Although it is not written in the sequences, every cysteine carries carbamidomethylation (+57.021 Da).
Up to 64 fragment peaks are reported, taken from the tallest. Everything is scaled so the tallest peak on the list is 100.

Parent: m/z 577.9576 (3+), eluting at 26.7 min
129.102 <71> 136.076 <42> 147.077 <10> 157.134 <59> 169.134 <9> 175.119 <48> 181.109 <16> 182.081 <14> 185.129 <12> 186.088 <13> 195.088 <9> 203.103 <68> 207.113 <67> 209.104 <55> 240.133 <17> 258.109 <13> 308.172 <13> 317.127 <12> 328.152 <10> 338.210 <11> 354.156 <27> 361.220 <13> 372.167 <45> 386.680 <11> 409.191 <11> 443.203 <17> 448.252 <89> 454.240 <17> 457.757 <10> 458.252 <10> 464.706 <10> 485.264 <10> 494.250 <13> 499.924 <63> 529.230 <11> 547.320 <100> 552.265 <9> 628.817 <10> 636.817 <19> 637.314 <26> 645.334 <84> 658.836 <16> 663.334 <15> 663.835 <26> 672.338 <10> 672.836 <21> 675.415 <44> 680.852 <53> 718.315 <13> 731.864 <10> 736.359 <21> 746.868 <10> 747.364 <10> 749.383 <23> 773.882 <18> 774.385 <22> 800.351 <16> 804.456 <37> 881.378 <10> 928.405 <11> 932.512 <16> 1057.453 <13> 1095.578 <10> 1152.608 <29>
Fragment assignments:
imm(Y) 136.076
y1 175.119
int. HA-CO 181.109
int. HG 195.088
a2 207.113
int. HA 209.104
int. QE 258.109
y6^2 338.210
b3-H2O 354.156
y3 361.220
b3 372.167
b4 443.203
y4 448.252
y12^3 454.240
y8-H2O^2 457.757
y8-NH3^2 458.252
b8^2 464.706
y13^3 499.924
b9^2 529.230
y5 547.320
y11-NH3^2 636.817
y11-NH3^2+i 637.314
y11^2 645.334
y12-NH3^2 672.338
y6 675.415
y12^2 680.852
y13^2 749.383
b7 800.351
y7 804.456
b8 928.405
y8 932.512
b9 1057.453
y9 1095.578
y10 1152.608
Top candidate: SFHAHGYQEKVSSVR - very high, 99%
Modifications: none; Calculated monoisotopic mass: 1730.8489 Da; Precursor mass error: +1.2 ppm; Backbone bonds with an ion: 12 of 14; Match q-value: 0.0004; Source protein: Beta-crystallin B2 (CRYBB2, P43320); Species: Homo sapiens; Measured neutral mass: 1730.851 Da; Cleavage: one end was not made by the enzyme; Order not fixed by the main ion series: S1-F2, S13-V14

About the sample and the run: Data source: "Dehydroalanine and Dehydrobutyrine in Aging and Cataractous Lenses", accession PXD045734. Sample origin: Homo sapiens. Sample details: material: lens fiber cells; extract: urea-insoluble fraction; lens region: outer nucleus. Proteolysis was carried out with trypsin. The measurements used Q Exactive as the mass spectrometer and HCD for fragmentation.